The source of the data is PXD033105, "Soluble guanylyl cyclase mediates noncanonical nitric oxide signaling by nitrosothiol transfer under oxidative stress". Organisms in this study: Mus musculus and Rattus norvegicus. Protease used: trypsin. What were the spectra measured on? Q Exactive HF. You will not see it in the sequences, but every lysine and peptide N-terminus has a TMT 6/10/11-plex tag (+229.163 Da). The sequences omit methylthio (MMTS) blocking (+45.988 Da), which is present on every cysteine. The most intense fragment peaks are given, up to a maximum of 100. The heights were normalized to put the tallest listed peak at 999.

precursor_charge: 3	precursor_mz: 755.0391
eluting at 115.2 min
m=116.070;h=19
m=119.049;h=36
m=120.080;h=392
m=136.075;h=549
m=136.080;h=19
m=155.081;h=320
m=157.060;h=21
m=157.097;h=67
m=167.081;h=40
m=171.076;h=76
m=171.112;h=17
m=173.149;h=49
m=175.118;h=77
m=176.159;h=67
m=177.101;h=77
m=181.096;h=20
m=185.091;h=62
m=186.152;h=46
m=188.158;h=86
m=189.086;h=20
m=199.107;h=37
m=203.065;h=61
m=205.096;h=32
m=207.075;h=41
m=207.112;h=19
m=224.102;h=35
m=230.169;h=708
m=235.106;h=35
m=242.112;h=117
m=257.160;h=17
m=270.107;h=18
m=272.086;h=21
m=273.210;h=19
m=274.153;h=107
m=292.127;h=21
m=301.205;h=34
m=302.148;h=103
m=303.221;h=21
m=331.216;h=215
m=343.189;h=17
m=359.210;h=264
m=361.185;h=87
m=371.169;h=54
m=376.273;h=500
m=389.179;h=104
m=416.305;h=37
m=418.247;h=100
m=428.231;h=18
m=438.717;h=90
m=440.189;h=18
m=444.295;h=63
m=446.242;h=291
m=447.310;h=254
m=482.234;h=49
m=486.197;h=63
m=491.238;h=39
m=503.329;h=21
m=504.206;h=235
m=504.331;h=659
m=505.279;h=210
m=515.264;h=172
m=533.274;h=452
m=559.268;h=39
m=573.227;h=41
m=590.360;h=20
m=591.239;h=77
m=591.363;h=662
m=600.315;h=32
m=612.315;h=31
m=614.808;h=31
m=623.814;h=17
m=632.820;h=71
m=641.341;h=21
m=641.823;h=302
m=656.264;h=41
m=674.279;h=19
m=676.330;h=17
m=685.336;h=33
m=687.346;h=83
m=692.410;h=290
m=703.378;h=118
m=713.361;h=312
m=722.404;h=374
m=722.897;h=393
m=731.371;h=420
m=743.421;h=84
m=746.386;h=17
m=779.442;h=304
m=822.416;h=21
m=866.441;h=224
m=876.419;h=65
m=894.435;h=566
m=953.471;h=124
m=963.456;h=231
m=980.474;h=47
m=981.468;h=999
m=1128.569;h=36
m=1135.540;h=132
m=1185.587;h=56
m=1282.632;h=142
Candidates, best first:
#1 ESSPTYSPGFSDSTSGAK	0.99
PTMs: only the fixed ones | Error: -4.5 ppm | Bond coverage: 14 of 17 | Protein match: Microtubule-associated protein 1B (Map1b, P15205) | Location: 1784-1801 | Organism: Rattus norvegicus | Measured neutral mass: 2262.095 Da | Residues the ladder does not order: P4-T5, F10-D12
Fragment annotation:
981.468,b7
230.169,tag ion
591.363,y4
504.331,y3
894.435,b6
136.075,Y immonium
376.273,y1
533.274,b3
731.371,b5
120.080,F immonium
155.081,internal PG
713.361,b5-H2O
779.442,y6
641.823,y11++
446.242,b2
692.410,y5
359.210,b1
447.310,y2
504.206,internal PGFSD
963.456,b7-H2O
866.441,a6
331.216,a1
505.279,a3
515.264,b3-H2O
1135.540,b9
953.471,a7
703.378,a5
242.112,internal SPG
389.179,internal SPGF
302.148,internal PGF
418.247,a2
177.101,internal GF-CO
591.239,internal PGFSDS
171.076,internal ST-H2O
632.820,y11-H2O++
157.097,internal SP-CO
876.419,b6-H2O
185.091,internal SP
203.065,internal SD
1185.587,y10
167.081,internal SP-H2O
199.107,internal PT
1128.569,y9
235.106,internal FS
224.102,internal SPG-H2O
685.336,y12++
205.096,internal GF
612.315,b4-H2O
292.127,internal GFS
181.096,internal PT-H2O
189.086,internal ST
207.112,internal FS-CO
428.231,b2-H2O
171.112,internal PT-CO
676.330,y12-H2O++